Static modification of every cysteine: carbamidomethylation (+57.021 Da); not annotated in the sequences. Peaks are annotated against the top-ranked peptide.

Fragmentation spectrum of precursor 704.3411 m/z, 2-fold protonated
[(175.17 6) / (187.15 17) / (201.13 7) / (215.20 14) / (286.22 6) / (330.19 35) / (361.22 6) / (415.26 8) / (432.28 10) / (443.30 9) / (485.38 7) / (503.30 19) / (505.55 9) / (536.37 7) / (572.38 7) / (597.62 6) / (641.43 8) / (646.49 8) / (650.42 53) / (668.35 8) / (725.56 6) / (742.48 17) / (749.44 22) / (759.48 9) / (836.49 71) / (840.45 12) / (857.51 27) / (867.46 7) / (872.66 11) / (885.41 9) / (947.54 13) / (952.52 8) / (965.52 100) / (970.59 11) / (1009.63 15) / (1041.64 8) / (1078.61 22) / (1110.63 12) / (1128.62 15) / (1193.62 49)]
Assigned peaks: 175.17 -> y1, 187.15 -> a2, 215.20 -> b2, 330.19 -> b3, 361.22 -> y3, 432.28 -> y4, 443.30 -> b4, 485.38 -> y5-H2O, 503.30 -> y5, 572.38 -> b5, 597.62 -> y11++, 641.43 -> b6-H2O, 650.42 -> y6, 749.44 -> y7, 836.49 -> y8, 947.54 -> y9-H2O, 965.52 -> y9, 1078.61 -> y10, 1193.62 -> y11
Top hit: DVDIESVFAAADR
How sure: 0.99
Chemical formula: C60H94N16O23
Error: -0.1 ppm
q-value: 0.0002
Stretches of unproven order: D1-V2, A11-D12

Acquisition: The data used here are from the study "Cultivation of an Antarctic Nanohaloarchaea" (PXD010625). Recorded for this sample: run type: fraction series; organism: Candidatus Nanohaloarchaeum antarcticus with Halorubrum lacusprofundi (enrichment co-culture); material: cells (whole cell protein extract); extract: SDS-PAGE gel slice, in-gel trypsin digest; fraction: gel slice 52-95 kDa. The protein sample was treated with trypsin for digestion. Instrument = Orbitrap Fusion Lumos. Low-resolution MS/MS; allow 0.5 m/z on fragment masses.